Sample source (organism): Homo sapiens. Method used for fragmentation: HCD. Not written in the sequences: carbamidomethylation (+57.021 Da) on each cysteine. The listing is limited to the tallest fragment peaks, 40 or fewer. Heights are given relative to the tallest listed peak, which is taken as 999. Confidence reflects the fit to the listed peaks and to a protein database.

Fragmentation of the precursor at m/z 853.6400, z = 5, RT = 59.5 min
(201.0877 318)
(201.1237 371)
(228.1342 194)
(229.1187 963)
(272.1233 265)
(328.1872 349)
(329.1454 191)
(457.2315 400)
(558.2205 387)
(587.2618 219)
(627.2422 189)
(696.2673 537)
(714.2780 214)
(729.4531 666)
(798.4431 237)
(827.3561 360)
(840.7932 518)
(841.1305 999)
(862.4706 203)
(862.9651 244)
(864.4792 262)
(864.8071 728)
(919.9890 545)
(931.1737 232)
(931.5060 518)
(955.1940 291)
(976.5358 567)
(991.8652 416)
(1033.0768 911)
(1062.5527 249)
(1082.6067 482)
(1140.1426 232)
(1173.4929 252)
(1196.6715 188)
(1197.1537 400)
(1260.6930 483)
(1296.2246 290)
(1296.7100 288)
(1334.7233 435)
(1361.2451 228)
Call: [Acetyl]-EVECSSLQEAVQAAEAGADLVLLDNFKPEELHPTATVLK (0.90)
Monoisotopic mass: 4263.1257 Da
Precursor error: +8.9 ppm
From protein: Nicotinate-nucleotide pyrophosphorylase [carboxylating] (QPRT, Q15274)
Protein's organism: Homo sapiens
Order not shown by the fragments: E1-A13, A14-E15, G17-A18, D19-L20, N25-K27, P28-H32, P33-K39
Peaks accounted for:
y7 729.4531
y12 1334.7233
y15^2+ 862.4706
y16^2+ 919.9890
y17^2+ 976.5358
y18^2+ 1033.0768
y19^2+ 1082.6067
y21^2+ 1196.6715
y23^2+ 1260.6930
y23^3+ 840.7932
y24^2+ 1296.2246
y24^3+ 864.4792
y26^3+ 931.1737
internal AAE 272.1233
internal DLV 328.1872
internal QEA 329.1454
y23^3+ 13C 841.1305
y15^2+ 13C 862.9651
y24^3+ 13C 864.8071
y26^3+ 13C 931.5060